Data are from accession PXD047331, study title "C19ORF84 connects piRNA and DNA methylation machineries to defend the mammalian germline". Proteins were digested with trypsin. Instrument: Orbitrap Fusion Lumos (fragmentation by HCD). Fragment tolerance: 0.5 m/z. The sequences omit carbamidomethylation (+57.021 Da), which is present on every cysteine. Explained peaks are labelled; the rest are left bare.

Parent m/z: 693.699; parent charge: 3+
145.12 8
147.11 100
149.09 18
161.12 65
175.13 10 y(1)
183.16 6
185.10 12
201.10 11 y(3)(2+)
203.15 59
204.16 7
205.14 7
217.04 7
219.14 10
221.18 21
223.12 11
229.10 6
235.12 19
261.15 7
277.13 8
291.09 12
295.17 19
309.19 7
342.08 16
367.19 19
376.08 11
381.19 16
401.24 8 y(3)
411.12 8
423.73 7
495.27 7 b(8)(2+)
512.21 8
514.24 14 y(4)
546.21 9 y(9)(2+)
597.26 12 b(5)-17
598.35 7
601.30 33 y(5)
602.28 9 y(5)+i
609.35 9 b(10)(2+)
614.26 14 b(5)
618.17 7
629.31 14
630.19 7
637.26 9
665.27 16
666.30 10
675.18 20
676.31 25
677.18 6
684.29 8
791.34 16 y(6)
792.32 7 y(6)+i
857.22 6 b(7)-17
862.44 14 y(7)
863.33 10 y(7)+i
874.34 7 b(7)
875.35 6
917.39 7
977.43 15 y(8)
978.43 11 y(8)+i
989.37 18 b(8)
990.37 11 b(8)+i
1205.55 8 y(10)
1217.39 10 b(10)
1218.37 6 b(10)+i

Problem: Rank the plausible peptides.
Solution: KLEENPYDLDAW(+3.99)SILIR
Reliability: strong